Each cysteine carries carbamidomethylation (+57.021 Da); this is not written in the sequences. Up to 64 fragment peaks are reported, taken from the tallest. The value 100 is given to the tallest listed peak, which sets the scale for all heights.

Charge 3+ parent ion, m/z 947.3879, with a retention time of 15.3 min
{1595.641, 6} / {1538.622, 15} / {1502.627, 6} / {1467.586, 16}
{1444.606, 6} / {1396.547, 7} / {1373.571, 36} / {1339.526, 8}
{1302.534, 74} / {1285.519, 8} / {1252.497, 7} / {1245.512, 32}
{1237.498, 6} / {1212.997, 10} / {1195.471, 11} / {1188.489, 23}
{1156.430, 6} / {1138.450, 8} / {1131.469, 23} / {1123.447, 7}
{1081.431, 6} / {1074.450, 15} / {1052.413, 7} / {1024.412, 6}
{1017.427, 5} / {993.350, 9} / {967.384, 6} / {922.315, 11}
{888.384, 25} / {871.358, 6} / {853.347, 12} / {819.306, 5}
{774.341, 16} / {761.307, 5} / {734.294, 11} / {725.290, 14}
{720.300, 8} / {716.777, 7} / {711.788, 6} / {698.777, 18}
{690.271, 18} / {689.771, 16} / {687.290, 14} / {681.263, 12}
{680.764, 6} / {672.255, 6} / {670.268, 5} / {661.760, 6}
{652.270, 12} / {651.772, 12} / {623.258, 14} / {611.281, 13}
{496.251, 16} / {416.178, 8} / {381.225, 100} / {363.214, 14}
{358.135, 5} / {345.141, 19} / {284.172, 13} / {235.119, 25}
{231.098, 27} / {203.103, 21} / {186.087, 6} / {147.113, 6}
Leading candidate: TENAGDQHGGGGGGGSGAAGGGGGENYDDPHK, probability 0.99
Molecular formula: C111H162N40O49
Monoisotopic mass: 2839.1414 Da
Mass error: +0.2 ppm
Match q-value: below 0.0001
Protein's organism: Mus musculus
Measured neutral mass: 2839.142 Da
Order not fixed by the main ion series: T1-E2, G5-H8
Explained peaks: y1 (147.113) | internal NA (186.087) | a2 (203.103) | b2 (231.098) | internal PH (235.119) | y2 (284.172) | b3 (345.141) | internal NAGD (358.135) | y3-H2O (363.214) | y3 (381.225) | b4 (416.178) | y4 (496.251) | y5 (611.281) | y12^2 (623.258) | y13^2 (651.772) | y13^2+i (652.270) | b16-NH3^2 (661.760) | b16^2 (670.268) | y14^2 (687.290) | b17-H2O^2 (689.771) | b17-NH3^2 (690.271) | b17^2 (698.777) | b18-H2O^2 (725.290) | b18^2 (734.294) | b19-NH3^2 (761.307) | y6 (774.341) | b8 (853.347) | y7-NH3 (871.358) | y7 (888.384) | b10 (967.384) | y8 (1017.427) | b11 (1024.412) | y9 (1074.450) | b12 (1081.431) | y10 (1131.469) | b13 (1138.450) | y11 (1188.489) | b14 (1195.471) | y28^2 (1212.997) | y12 (1245.512) | b15 (1252.497) | y13-NH3 (1285.519) | y13 (1302.534) | b16 (1339.526) | y14 (1373.571) | b17 (1396.547) | y15 (1444.606) | b18 (1467.586) | b19 (1538.622) | b20 (1595.641)

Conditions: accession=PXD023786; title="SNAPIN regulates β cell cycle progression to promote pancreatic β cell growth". The sample was sourced from Mus musculus. Recorded for this sample: strain: Min6; material: pancreatic beta cell line cells; treatment: anti-Flag pull-down; extract: Flag immunoprecipitation eluate. Digested with trypsin. Mass spectrometer Orbitrap Fusion Lumos, fragmentation HCD.